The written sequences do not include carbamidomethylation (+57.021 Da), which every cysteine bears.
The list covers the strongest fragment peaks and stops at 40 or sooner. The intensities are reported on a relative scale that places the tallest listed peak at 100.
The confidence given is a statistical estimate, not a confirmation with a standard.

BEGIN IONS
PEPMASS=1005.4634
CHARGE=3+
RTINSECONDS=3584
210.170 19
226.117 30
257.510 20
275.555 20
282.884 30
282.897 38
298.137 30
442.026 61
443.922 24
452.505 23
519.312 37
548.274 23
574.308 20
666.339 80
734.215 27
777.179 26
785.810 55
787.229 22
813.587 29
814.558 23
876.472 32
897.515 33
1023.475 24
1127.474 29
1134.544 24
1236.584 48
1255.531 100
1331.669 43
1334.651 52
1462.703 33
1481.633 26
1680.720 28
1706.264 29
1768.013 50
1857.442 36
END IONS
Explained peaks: 519.312 [y5]; 876.472 [y9]; 1334.651 [y14]; 1462.703 [y15 +Q]; 1127.474 [b10]; 1255.531 [b11 +Q]; 1481.633 [b13 +PE]; 1680.720 [b15 +AQ]; 298.137 [int PEA]
Candidate peptides:
1. KPDELNEEGDQPEAQSNGAESNGVASLTK	high, 90%
Chemical formula: C122H196N36O53; Monoisotopic mass: 3013.3748 Da; Mass error: -2.1 ppm; Bond coverage: 7 of 28; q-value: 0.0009; Protein: ATP-binding cassette sub-family F member 2 (ABCF2, A0A671YEQ8); Residues: 85-113; Protein's organism: Sparus aurata; Order not shown by the fragments: K1-D10, P12-E13, S16-E20, S21-V24, A25-K29

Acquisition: The sample is from Sparus aurata. Conditions of this sample: material: skin mucus; treatment: repeated net-handling. Enzyme: trypsin. Instrument used: Q Exactive.